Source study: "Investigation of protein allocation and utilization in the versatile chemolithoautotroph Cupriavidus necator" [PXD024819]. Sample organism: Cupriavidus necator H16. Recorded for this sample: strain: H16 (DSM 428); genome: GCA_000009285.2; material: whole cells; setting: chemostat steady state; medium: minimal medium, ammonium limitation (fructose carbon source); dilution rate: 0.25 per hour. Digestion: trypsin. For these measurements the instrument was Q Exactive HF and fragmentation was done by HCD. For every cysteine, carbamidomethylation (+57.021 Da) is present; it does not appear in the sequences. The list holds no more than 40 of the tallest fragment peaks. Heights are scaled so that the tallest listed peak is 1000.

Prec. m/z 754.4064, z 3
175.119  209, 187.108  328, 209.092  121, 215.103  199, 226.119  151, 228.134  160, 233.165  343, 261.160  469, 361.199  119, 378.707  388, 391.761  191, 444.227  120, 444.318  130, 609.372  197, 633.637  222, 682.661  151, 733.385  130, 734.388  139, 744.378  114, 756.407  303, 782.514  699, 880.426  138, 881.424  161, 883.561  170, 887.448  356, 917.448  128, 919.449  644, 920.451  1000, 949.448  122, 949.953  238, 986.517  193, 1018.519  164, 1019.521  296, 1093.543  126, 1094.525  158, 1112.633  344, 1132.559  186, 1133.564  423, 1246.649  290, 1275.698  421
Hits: {"NKPVAVM[Oxidation]MVYN[Deamidated]NTPAAVLALK": 0.50, "NKPVAVM[Oxidation]MVYNN[Deamidated]TPAAVLALK": 0.35}
Peak assignments, assuming the first:
175.119  209 ?, 187.108  328 ?, 209.092  121 ?, 215.103  199 ?, 226.119  151 b2-NH3, 228.134  160 ?, 233.165  343 ?, 261.160  469 ?, 361.199  119 ?, 378.707  388 b7 2+, 391.761  191 y8 2+, 444.227  120 b8 2+, 444.318  130 y4, 609.372  197 b6, 633.637  222 ?, 682.661  151 ?, 733.385  130 ?, 734.388  139 ?, 744.378  114 ?, 756.407  303 b7, 782.514  699 y8, 880.426  138 ?, 881.424  161 ?, 883.561  170 y9, 887.448  356 b8, 917.448  128 ?, 919.449  644 ?, 920.451  1000 ?, 949.448  122 ?, 949.953  238 ?, 986.517  193 b9, 1018.519  164 ?, 1019.521  296 ?, 1093.543  126 ?, 1094.525  158 ?, 1112.633  344 y11, 1132.559  186 b10-NH3, 1133.564  423 ?, 1246.649  290 ?, 1275.698  421 y12